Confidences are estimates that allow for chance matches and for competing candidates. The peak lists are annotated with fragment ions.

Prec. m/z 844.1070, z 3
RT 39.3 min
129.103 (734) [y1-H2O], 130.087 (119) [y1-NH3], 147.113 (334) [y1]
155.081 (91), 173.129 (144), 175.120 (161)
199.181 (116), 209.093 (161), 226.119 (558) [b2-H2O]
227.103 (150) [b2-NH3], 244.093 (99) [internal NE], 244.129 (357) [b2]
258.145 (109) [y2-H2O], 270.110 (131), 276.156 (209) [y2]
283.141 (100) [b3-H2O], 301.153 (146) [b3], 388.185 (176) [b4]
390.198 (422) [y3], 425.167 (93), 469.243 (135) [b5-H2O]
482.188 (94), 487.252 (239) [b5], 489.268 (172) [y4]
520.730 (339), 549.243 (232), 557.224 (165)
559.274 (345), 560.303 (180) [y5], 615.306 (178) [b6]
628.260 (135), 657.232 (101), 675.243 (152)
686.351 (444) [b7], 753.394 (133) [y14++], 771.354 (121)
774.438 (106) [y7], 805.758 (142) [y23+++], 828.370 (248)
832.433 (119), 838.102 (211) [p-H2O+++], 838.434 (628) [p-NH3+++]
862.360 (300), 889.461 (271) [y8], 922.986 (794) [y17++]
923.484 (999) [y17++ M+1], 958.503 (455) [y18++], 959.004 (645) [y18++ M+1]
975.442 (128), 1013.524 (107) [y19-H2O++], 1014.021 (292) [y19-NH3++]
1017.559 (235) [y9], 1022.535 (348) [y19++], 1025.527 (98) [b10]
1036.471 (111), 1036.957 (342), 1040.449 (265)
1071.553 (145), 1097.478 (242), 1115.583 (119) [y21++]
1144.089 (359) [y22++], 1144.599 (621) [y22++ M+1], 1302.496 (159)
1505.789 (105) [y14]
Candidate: DKGSVQAPEISSNSIKDTLAVNEK
ID confidence: 99%
Mods: none
Molecular formula: C106H180N30O41
Calculated monoisotopic mass: 2529.2922 Da
Explained intensity: 71%
From protein: Histone-lysine N-methyltransferase SETD2 (SETD2, Q9BYW2)
Species: Homo sapiens
Residues whose order the peaks leave open: P8-I10, S11-I15, T18-L19

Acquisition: The sample was taken from Homo sapiens. The sample: strain: HEK293T; medium: DMEM with 10% fetal calf serum and 2 mM glutamine; method: Q Exactive, HCD, label-free. Proteins were proteolysed with trypsin. Acquired with HCD fragmentation.